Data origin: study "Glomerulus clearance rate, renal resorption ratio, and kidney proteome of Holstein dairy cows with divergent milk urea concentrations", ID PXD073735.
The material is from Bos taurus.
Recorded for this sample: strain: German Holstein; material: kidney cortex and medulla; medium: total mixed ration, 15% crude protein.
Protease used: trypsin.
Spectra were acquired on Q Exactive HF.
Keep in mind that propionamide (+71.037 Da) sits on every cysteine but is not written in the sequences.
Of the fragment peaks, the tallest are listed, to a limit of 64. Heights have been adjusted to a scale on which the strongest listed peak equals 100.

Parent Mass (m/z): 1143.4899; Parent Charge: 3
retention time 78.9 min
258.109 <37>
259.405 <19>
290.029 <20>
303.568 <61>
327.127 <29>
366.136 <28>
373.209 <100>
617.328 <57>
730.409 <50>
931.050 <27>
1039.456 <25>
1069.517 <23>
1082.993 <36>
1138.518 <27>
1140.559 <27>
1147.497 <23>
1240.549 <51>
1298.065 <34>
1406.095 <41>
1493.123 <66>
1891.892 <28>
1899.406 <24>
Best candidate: GEASVCSEDWESGEEFTCTVAHSDLPFPEK - probable
Elemental formula: C147H214N36O55S2
Precursor error: -0.5 ppm
Explained intensity: 78%
Bond coverage: 14 of 29
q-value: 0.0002
Residues the ladder does not order: G1-A3, S4-V5, S7-E8, G13-E14, E15-V20, H22-D24, P26-F27, P28-K30
Marked peaks: 373.209 -> y3, 617.328 -> y5, 730.409 -> y6, 1069.517 -> y9, 1140.559 -> y10, 1891.892 -> y16, 1039.456 -> y18²⁺, 1082.993 -> y19²⁺, 1147.497 -> y20²⁺, 1240.549 -> y21²⁺, 1298.065 -> y22²⁺, 1406.095 -> y24²⁺, 1493.123 -> y25²⁺, 258.109 -> b3, 1138.518 -> y20-H2O²⁺, 327.127 -> b4-H2O